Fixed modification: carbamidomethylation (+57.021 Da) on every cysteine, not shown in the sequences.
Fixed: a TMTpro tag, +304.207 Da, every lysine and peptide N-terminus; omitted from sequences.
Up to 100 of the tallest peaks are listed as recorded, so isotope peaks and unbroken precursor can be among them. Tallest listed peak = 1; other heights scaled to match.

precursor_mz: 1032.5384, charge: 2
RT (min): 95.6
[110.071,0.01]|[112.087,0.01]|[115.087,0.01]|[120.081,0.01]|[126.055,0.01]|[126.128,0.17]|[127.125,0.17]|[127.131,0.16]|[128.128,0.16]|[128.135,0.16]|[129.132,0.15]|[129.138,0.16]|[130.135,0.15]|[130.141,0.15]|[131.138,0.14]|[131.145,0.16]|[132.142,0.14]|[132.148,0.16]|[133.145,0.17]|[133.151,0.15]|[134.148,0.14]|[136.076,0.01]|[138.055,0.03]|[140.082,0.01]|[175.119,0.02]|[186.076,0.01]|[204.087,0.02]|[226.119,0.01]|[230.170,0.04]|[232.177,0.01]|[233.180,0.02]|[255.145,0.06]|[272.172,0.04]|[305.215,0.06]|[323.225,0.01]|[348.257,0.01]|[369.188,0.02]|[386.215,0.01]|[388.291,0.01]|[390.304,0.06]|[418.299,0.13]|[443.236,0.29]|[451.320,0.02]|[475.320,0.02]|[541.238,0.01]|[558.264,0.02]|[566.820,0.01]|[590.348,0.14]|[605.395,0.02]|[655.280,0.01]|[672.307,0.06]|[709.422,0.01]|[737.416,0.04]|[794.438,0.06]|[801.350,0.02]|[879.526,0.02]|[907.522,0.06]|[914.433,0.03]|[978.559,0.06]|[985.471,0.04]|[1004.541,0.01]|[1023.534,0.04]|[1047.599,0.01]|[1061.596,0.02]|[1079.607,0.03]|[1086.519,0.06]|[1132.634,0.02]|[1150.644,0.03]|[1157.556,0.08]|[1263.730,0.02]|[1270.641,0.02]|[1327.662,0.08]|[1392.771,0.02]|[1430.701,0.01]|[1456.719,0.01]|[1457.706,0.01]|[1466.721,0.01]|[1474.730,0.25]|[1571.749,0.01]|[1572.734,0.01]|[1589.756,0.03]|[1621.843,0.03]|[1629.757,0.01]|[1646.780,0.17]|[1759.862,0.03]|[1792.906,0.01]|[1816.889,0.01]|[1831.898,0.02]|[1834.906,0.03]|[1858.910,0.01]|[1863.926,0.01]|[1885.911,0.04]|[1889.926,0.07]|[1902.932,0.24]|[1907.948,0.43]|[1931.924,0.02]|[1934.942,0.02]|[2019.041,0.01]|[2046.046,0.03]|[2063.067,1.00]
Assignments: y(1) +R = 175.12, y(2) +P = 272.17, y(3) +N = 386.22, y(4) +G = 443.24, y(5) +D = 558.26, y(6) +N = 672.31, y(7) +E = 801.35, y(8) +L = 914.43, y(9) +A = 985.47, y(10) +T = 1086.52, y(11) +A = 1157.56, y(12) +L = 1270.64, y(13) +G = 1327.66, y(14) +F = 1474.73, y(15) +D = 1589.76, y(16) +G = 1646.78, b(1) +I = 418.30, b(2) +G = 475.32, b(3) +D = 590.35, b(4) +F = 737.42, b(5) +G = 794.44, b(6) +L = 907.52, b(7) +A = 978.56, b(8) +T = 1079.61, b(9) +A = 1150.64, b(10) +L = 1263.73, b(11) +E = 1392.77, b(13) +ND = 1621.84, b(15) +GN = 1792.91, y(2)-NH3 = 255.15, y(3)-NH3 = 369.19, y(5)-NH3 = 541.24, y(6)-NH3 = 655.28, y(14)-H2O = 1456.72, y(15)-H2O = 1571.75, y(15)-NH3 = 1572.73, y(16)-NH3 = 1629.76, b(8)-H2O = 1061.60, b(9)-H2O = 1132.63, a(1) = 390.30, a(4) = 709.42, a(6) = 879.53, parent-H2O++ = 1023.53, Imm-R-NH3 = 112.09, Imm-F = 120.08, cleaved tag = 305.22, reporter = 126.13, reporter = 127.13, reporter = 127.13, reporter = 128.13, reporter = 128.14, reporter = 129.13, reporter = 129.14, reporter = 130.14, reporter = 130.14, reporter = 131.14, reporter = 131.15, reporter = 132.14, reporter = 132.15, reporter = 133.15, reporter = 133.15, reporter = 134.15
Plausible peptides: {"IGDFGLATALENDGNPR": 0.99}
PTMs: only the fixed ones
Precursor error: +0.7 ppm
Share of listed intensity explained: 68%
Backbone bonds with an ion: 16 of 16
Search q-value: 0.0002
Protein match: Interferon-induced, double-stranded RNA-activated protein kinase (Eif2ak2, Q63184)
Species: Rattus norvegicus
Observed mass: 2063.062 Da

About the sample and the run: Biological source: Rattus norvegicus. The digest was prepared with trypsin. Instrument for these spectra: Q Exactive HF.